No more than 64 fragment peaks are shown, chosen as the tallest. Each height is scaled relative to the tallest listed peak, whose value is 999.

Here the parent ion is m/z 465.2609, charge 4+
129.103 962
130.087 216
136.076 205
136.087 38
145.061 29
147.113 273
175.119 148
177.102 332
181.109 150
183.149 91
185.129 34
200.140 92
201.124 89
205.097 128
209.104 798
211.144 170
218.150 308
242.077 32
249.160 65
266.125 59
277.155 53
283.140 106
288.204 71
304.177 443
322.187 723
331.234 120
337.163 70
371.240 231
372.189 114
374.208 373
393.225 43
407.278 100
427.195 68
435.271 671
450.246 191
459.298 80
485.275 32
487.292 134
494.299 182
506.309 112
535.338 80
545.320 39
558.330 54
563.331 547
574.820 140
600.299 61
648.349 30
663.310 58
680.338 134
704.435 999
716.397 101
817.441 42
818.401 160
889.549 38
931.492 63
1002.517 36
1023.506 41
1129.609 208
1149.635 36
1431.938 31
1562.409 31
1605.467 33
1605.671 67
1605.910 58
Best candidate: HAIIAGFGSDGKPLYIAK
Posterior probability: 0.99
Mods: none
Monoisotopic mass: 1857.0149 Da
Matched intensity: 78%
Cleavages seen: 12 of 17
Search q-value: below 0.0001
Measured neutral mass: 1857.014 Da
Explained peaks: y6 at 704.44 | y1-H2O at 129.10 | b2 at 209.10 | b3 at 322.19 | b4 at 435.27 | b6 at 563.33 | b3-H2O at 304.18 | internal-PLY at 374.21 | internal-GF-CO at 177.10 | y2 at 218.15 | y1 at 147.11 | y1-NH3 at 130.09 | Imm-Y at 136.08 | y4 at 494.30 | internal-PL at 211.14 | a2 at 181.11 | y11²⁺ at 574.82 | internal-PLYI at 487.29 | internal-GF at 205.10 | y3 at 331.23 | b5 at 506.31 | a4 at 407.28 | y2-H2O at 200.14 | internal-PL-CO at 183.15 | y2-NH3 at 201.12 | a6 at 535.34 | internal-LY-CO at 249.16 | internal-PLYIA at 558.33 | internal-LY at 277.16 | b6-H2O at 545.32 | y8 at 889.55 | internal-AI at 185.13 | y12²⁺ at 648.35 | internal-GS at 145.06

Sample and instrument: Sample: Schistosoma mansoni. Conditions of this sample: material: esophageal fragment; time: adult, 45 days after mouse infection. Enzymatic digestion was performed using trypsin.